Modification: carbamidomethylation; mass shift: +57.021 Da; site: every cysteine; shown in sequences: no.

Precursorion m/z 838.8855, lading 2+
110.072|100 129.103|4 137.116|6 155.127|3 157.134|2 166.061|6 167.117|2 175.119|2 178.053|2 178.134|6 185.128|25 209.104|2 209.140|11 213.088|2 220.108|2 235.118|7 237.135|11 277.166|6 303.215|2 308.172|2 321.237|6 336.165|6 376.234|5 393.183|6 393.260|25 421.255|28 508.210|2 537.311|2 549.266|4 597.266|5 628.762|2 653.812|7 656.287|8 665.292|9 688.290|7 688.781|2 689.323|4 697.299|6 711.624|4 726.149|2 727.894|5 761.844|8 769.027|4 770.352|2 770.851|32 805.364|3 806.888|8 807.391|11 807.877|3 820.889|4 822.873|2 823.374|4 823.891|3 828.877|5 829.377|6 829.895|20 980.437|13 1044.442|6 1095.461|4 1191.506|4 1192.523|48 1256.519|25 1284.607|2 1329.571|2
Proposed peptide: no peptide assigned

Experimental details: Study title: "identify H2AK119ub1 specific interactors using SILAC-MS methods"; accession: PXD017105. Species: Homo sapiens. The sample: strain: HEK293T; material: nuclear extract pull-down; extract: mononucleosome pull-down, in-gel digest; bait: H2AK119ub1 mononucleosome and unmodified H2A mononucleosome mixed. The protease used was trypsin. Instrument = Q Exactive; fragmentation = HCD.